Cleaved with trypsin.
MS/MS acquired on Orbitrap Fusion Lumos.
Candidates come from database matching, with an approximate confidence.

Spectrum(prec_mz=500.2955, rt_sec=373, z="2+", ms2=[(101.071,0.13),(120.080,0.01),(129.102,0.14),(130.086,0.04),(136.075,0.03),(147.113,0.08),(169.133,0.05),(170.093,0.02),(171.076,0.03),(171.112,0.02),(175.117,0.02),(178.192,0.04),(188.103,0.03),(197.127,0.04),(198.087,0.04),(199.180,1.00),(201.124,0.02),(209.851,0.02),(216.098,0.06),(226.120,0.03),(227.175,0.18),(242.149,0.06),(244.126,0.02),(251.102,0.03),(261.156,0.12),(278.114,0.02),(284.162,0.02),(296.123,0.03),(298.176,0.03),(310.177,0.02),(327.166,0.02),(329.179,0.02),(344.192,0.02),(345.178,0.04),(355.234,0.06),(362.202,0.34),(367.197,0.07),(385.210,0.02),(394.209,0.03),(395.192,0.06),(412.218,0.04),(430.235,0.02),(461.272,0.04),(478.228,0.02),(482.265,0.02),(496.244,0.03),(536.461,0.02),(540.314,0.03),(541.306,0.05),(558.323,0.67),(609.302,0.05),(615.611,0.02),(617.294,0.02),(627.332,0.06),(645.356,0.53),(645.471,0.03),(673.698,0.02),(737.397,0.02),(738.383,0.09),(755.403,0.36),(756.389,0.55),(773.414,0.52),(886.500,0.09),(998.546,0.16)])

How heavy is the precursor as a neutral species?
By the relation M = (m/z − 1.00728) × 2, M is 998.576 Da.

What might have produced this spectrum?
- LIQSPVTNK (99%)

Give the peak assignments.
* 101.071 = immonium Q
* 129.102 = y1-H2O
* 130.086 = y1-NH3
* 147.113 = y1
* 169.133 = internal-PV-CO
* 188.103 = internal-QS-CO
* 197.127 = internal-PV
* 198.087 = internal-QS-H2O
* 199.180 = a2
* 201.124 = internal-VT
* 216.098 = internal-QS
* 227.175 = b2
* 242.149 = internal-IQ
* 244.126 = y2-NH3
* 261.156 = y2
* 284.162 = internal-SPV
* 298.176 = internal-PVT
* 329.179 = internal-IQS
* 344.192 = y3-H2O
* 345.178 = y3-NH3
* 355.234 = b3
* 362.202 = y3
* 385.210 = internal-SPVT
* 412.218 = internal-QSPV
* 461.272 = y4
* 540.314 = y5-H2O
* 558.323 = y5
* 645.356 = y6
* 755.403 = y7-H2O
* 756.389 = y7-NH3
* 773.414 = y7
* 886.500 = y8